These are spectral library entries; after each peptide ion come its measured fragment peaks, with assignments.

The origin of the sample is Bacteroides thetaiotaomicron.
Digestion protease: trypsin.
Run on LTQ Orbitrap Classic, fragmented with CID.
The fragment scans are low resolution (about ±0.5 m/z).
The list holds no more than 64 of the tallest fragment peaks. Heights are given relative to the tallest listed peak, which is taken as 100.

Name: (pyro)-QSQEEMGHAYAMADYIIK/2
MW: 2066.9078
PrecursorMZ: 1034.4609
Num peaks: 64
373.4 6 y3
456.3 8 b4
536.4 46 y4
537.4 10 y4 iso1
567.4 6 b5-H2O
585.3 12 b5
608.3 12 b11++
648.7 9
651.4 11 y5
673.9 13 b12++
709.4 11 b13++
715.9 6
722.5 20 y6
742.6 17 y13++
798.2 14
806.9 13 y14++
807.6 9
853.5 27 y7
854.5 9 y7 iso1
862.7 5
871.8 9
882.4 24 a8
883.4 7
905.2 6
910.4 62 b8
911.3 18 b8 iso1
924.5 48 y8
925.5 19 y8 iso1
963.5 6 b9-H2O
981.4 87 b9
982.4 23 b9 iso1
1016.7 14
1025.8 46 precursor-H2O++
1087.5 69 y9
1088.5 33 y9 iso1
1116.5 7 a10
1144.5 71 b10
1145.5 32 b10 iso1
1158.5 70 y10
1159.6 29 y10 iso1
1215.5 58 b11
1216.5 32 b11 iso1
1295.6 33 y11
1296.7 15 y11 iso1
1346.5 43 b12
1347.5 19 b12 iso1
1352.6 51 y12
1353.6 29 y12 iso1
1417.5 23 b13
1418.5 11 b13 iso1
1483.7 17 y13
1484.7 14 y13 iso1
1514.5 7 b14-H2O
1515.6 6
1532.6 100 b14
1533.6 56 b14 iso1
1534.7 8
1695.6 28 b15
1696.6 21 b15 iso1
1808.7 41 b16
1809.8 29 b16 iso1
1810.9 6
1921.9 20 b17
1922.8 19 b17 iso1
Confidence: 0.99